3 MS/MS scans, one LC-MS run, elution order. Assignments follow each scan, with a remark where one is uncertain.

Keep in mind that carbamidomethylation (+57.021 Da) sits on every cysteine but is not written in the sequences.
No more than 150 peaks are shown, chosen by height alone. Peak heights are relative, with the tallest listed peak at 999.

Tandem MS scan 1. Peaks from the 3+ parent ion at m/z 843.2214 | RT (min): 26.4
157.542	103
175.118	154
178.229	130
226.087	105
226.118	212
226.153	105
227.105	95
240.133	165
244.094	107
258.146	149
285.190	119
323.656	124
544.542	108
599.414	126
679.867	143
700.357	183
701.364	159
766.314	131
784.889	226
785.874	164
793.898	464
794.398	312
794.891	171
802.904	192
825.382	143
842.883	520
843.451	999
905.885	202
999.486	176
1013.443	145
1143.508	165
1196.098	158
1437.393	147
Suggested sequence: none found

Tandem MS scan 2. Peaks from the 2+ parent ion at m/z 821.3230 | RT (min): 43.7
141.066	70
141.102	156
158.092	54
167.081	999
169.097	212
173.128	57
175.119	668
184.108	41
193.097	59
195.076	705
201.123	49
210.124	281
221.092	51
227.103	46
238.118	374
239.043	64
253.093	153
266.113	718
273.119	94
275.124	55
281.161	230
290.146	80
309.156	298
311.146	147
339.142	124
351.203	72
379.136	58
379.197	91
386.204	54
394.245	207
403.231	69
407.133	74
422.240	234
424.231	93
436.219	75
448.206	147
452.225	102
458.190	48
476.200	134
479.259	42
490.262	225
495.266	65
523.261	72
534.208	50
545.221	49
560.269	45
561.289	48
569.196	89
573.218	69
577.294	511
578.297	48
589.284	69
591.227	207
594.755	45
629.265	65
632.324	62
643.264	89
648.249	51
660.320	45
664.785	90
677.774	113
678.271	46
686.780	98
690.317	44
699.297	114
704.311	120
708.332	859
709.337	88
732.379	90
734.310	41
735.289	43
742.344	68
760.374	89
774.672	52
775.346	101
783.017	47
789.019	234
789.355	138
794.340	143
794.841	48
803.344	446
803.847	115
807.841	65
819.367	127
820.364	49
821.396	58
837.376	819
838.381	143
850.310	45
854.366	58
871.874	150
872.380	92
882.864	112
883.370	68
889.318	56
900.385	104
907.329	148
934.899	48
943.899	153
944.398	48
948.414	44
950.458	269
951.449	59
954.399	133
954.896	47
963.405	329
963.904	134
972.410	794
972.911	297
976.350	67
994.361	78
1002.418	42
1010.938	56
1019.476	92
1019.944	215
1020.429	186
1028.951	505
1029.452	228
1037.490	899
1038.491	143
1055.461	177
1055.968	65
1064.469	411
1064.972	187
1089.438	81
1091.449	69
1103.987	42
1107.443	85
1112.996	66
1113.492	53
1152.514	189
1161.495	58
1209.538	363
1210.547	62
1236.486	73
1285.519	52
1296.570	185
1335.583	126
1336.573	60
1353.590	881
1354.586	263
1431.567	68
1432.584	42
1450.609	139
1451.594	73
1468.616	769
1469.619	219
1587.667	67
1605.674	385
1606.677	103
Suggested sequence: unknown

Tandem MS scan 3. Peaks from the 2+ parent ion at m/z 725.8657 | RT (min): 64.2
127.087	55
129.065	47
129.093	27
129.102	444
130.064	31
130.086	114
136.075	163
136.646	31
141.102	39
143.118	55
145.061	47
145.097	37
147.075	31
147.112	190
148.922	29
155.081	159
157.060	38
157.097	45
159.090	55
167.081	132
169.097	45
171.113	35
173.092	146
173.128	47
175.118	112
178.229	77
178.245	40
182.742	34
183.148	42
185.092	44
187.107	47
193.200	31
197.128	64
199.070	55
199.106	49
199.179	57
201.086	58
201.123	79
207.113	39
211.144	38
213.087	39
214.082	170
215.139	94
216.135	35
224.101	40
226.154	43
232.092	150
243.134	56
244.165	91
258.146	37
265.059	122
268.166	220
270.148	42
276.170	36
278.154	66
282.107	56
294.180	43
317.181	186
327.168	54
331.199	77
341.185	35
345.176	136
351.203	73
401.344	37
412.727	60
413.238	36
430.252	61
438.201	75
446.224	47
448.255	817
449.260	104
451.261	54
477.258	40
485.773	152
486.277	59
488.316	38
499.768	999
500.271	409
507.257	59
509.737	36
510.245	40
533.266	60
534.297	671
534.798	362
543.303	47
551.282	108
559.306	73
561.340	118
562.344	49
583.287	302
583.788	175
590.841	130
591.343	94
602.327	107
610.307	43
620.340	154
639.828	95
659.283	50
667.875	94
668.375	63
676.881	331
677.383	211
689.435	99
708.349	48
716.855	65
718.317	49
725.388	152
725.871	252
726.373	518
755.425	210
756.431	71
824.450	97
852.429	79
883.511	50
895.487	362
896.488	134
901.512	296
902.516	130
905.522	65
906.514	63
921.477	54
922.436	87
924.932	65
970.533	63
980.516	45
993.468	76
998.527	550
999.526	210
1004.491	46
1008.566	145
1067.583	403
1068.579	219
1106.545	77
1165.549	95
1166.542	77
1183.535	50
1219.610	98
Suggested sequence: SSGLLAS[Phospho]PVLDSPK
Match confidence: near certain
Other candidates: nothing close
PTMs: phosphorylation on S7 | Intensity explained: 23% | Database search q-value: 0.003 | Taxon: Mus musculus
Fragment annotation: y1-18 = 129.102, y1-17 = 130.086, a2 = 147.075, y1 = 147.112, b2-18 = 157.060, b3-18 = 214.082, y2-18 = 226.154, b3 = 232.092, y2 = 244.165, internal SGL = 258.146, a4 = 317.181, b4-18 = 327.168, y3 = 331.199, b4 = 345.176, y8-98^2 = 412.727, y4 = 446.224, y5 = 559.306, p-98^2 = 676.881, p-98^2 iso1 = 677.383, p-18^2 = 716.855, y7 = 755.425, y7 iso1 = 756.431, y8-98 = 824.450, y9-98 = 895.487, y9-98 iso1 = 896.488, y8 = 922.436, y9 = 993.468, y10-98 = 1008.566, y10 = 1106.545
Likely co-fragmented peptide: ATLPS[Phospho]PDKLPGFK, charge 2, m/z 725.87; its peaks: b2 = 173.092, y2 = 294.180, y3 = 351.203, y4 = 448.255, y5 = 561.340, y6 = 689.435, y8 = 901.512

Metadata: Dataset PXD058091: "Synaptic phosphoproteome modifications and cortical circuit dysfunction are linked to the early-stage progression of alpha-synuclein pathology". The origin of the sample is Mus musculus. Cleaved with trypsin. Instrument: Orbitrap Fusion Lumos; fragmentation: HCD.